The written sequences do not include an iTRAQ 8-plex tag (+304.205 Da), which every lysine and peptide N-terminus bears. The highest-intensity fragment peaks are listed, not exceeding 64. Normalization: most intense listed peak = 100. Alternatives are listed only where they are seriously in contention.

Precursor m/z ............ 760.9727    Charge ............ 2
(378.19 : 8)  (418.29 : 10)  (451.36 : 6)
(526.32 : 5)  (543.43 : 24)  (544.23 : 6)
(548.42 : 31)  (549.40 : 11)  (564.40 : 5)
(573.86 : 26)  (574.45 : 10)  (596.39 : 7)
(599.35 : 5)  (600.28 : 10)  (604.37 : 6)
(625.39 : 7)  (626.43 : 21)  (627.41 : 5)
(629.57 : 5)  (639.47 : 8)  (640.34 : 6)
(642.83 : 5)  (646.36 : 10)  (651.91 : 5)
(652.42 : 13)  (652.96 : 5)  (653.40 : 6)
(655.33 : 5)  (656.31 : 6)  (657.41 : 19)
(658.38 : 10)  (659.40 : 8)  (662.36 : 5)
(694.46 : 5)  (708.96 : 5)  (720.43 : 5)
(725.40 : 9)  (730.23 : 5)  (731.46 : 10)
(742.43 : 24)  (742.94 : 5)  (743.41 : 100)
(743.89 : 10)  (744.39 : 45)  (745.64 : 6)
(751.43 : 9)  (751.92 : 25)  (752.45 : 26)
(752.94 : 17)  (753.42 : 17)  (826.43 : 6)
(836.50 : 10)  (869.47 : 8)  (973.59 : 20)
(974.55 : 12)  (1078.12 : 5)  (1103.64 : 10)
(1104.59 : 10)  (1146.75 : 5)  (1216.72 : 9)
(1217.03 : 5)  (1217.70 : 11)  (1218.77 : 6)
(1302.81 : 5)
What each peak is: y1 +K = 451.36, y2 +P = 548.42, y5 +IAH = 869.47, y7 +AY = 1103.64, b1 +L = 418.29, b3 +AY = 652.42, b5 +IA = 836.50, b6 +H = 973.59, precursor-H2O²⁺ = 751.92, y2 M+1 = 549.40, b6 M+1 = 974.55
Interpretation: LAYIAHPK 90%
Modifications: only the fixed ones
Precursor error: -1.8 ppm
Backbone bonds with an ion: 5 of 7
Organism: Homo sapiens
Neutral mass: 1519.931 Da

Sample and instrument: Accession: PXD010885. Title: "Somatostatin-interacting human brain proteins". The analysed material came from Homo sapiens. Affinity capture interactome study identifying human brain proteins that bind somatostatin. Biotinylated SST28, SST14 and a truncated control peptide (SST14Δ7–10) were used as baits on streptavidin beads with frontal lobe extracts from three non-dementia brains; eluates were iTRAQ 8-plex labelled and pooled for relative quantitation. Experimental condition: material: brain frontal lobe extract; clinical group: non-dementia postmortem; extract: streptavidin affinity capture eluate with biotinylated somatostatin peptide baits; mixed baits: SST28, SST14, SST14Δ7–10 control. The peptides result from digestion with trypsin. Instrument and fragmentation method: Orbitrap Fusion ETD, CID. MS2 resolution: low (0.5 m/z tolerance).